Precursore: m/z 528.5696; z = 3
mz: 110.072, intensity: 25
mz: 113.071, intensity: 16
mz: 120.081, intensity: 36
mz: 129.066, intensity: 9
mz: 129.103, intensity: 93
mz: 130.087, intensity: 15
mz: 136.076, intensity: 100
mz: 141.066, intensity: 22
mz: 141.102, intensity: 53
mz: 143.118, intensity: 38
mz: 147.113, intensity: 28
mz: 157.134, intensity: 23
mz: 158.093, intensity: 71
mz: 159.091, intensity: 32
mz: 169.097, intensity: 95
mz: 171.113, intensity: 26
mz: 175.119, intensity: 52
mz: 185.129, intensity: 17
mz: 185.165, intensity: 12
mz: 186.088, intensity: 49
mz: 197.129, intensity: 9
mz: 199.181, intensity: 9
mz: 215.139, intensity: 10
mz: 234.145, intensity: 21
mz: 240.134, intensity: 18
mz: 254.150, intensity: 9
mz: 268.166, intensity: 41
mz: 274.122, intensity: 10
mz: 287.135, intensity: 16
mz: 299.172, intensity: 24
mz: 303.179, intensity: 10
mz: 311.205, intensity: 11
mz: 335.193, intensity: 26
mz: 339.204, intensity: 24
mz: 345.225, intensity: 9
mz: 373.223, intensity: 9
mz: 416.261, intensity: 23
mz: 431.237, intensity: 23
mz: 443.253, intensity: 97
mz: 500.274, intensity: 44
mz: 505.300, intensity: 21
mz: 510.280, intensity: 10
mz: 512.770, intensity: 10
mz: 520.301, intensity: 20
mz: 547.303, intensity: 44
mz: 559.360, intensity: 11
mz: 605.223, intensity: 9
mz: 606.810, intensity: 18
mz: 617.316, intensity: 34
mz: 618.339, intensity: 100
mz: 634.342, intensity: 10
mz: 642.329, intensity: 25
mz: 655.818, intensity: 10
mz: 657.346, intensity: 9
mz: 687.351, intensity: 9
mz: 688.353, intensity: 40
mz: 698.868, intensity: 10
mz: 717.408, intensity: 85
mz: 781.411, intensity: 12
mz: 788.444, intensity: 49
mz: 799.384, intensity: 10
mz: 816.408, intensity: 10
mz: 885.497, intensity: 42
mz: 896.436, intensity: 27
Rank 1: LC(cam)DESYQAWQQR (firm, 99%)
Intensity explained: 21%; Bonds covered: 8 of 11; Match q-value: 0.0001; Neutral mass: 1582.687 Da; Order not shown by the fragments: L1-C2, D3-S5
Assignments: y1 175.119, y2 303.179, y3 431.237, y4 617.316, y5 688.353, y6 816.408, b2 274.122, b5 605.223, y1-NH3 158.093, y6-NH3 799.384, immonium Y 136.076, immonium W 159.091
Probably co-isolated: VAPAVAMAVAR (2+), giving b2 171.113, b3 268.166, b4 339.204, y3 345.225, y4 416.261, y5 547.303, y6 618.339, y7 717.408, y8 788.444, y9 885.497

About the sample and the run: Species sampled: Moorella thermoacetica ATCC 39073. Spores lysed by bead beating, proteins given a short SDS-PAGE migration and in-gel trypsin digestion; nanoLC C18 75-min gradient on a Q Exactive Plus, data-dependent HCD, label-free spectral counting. Experimental condition: strain: ATCC 39073; material: spores; treatment: sporulation at 55 °C; medium: meat liver agar; extract: total spore protein extract. The enzyme used for digestion was trypsin. Instrument: Exactive Plus (fragmentation by HCD).